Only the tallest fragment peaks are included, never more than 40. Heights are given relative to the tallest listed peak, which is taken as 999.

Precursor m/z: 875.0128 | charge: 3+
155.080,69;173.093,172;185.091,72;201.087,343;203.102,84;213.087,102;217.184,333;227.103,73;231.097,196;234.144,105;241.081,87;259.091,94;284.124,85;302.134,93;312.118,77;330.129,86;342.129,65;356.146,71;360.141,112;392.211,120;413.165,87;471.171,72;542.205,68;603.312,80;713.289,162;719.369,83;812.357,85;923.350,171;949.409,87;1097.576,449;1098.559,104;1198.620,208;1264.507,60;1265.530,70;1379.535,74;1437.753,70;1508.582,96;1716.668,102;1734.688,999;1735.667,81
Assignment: AETEEAEEPEEDGEEHVC[Cysteinyl]VSASK
ID confidence: high
Formula: C103H159N27O49S2
Calculated mass: 2622.0221 Da
Matched intensity: 66%
Cleavages seen: 11 of 22
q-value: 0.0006
Source protein: Microtubule-associated protein 1B (MAP1B, P46821)
Organism: Homo sapiens
Stretches of unproven order: A1-E2, E4-E8, P9-E10, G13-E15, C18-V19, S20-A21, S22-K23
Marked peaks:
155.080,69 "?";173.093,172 "a2";185.091,72 "?";201.087,343 "b2";203.102,84 "internal ET-CO";213.087,102 "internal ET-H2O";217.184,333 "?";227.103,73 "?";231.097,196 "internal ET";234.144,105 "y2";241.081,87 "internal EE-H2O";259.091,94 "internal EE";284.124,85 "b3-H2O";302.134,93 "b3";312.118,77 "internal EEA-H2O";330.129,86 "internal EEA";342.129,65 "?";356.146,71 "?";360.141,112 "?";392.211,120 "y4";413.165,87 "b4-H2O";471.171,72 "internal PEED";542.205,68 "b5-H2O";603.312,80 "?";713.289,162 "y6";719.369,83 "?";812.357,85 "y7";923.350,171 "y16-H2O++";949.409,87 "y8";1097.576,449 "?";1098.559,104 "?";1198.620,208 "?";1264.507,60 "y11";1265.530,70 "?";1379.535,74 "y12";1437.753,70 "?";1508.582,96 "y13";1716.668,102 "y15-H2O";1734.688,999 "y15";1735.667,81 "?"

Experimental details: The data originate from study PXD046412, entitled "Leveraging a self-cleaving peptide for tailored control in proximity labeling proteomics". Sample source (organism): Homo sapiens. Conditions of this sample: material: cells; extract: streptavidin pull-down of biotinylated proteins. Protein digestion was performed with trypsin. Instrument: Q Exactive HF. Processing: isotope clusters collapsed and converted to charge 1; other peaks left as measured.